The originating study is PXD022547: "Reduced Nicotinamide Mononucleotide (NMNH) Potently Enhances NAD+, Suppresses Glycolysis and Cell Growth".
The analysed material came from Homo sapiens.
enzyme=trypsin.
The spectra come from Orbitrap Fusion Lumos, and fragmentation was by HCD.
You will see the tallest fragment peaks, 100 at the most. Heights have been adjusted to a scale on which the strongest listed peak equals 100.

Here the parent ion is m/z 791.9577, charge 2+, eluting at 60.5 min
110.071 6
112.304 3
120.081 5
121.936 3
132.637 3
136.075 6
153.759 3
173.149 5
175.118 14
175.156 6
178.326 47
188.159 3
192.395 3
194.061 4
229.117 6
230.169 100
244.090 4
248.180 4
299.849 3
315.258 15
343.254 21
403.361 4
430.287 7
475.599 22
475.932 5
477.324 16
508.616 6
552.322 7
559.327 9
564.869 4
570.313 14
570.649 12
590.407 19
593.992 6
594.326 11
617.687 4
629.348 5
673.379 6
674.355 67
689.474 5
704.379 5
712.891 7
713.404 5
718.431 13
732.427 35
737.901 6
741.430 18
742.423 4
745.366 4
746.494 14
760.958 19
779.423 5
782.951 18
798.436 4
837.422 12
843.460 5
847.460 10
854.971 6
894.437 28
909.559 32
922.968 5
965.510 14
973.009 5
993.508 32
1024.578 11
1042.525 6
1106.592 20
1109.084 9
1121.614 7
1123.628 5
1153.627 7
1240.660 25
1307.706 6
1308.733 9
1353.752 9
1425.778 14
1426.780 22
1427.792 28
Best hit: [TMT6plex]-LSEDYGVLK[TMT6plex]T
Posterior probability: 99%
Calculated mass: 1581.9020 Da | Mass error: -0.7 ppm | Bond coverage: 9 of 9 | Protein's organism: Homo sapiens | Termini: one end was not made by the enzyme | Stretches of unproven order: none
What each peak is:
mz,ion
136.075,immonium Y
230.169,whole tag
315.258,a1
343.254,b1
430.287,b2
477.324,y2
559.327,b3
590.407,y3
674.355,b4
689.474,y4
732.427,b9^2
746.494,y5
782.951,parent-H2O^2
837.422,b5
894.437,b6
909.559,y6
965.510,a7
993.508,b7
1024.578,y7
1106.592,b8
1153.627,y8
1240.660,y9